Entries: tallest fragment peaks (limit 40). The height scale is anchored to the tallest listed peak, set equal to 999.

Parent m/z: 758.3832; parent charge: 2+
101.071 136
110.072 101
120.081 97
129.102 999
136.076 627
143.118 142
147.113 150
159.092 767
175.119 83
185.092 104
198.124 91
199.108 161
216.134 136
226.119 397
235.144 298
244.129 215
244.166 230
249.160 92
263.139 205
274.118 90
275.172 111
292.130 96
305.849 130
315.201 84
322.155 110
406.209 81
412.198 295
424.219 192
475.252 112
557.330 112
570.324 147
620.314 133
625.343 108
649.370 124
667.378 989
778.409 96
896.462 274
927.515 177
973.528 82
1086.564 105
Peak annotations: {"147.11": "y1", "244.17": "y2", "315.20": "y3", "570.32": "y6", "667.38": "y7", "1086.56": "y10", "244.13": "b2", "649.37": "y7-H2O", "778.41": "y8-NH3", "226.12": "b2-H2O", "412.20": "b3-H2O", "129.10": "a1", "216.13": "a2", "274.12": "internal SW", "292.13": "internal YQ", "424.22": "internal PPGTA", "101.07": "imm Q", "136.08": "imm Y", "159.09": "imm W"}
Best candidate: (cam)-VSWYQQPPGTAPK
Estimated confidence: likely

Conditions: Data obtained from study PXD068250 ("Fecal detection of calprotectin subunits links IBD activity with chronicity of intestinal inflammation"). The biological material was derived from Homo sapiens. Protein cleavage by trypsin. Setup: Orbitrap Eclipse, HCD.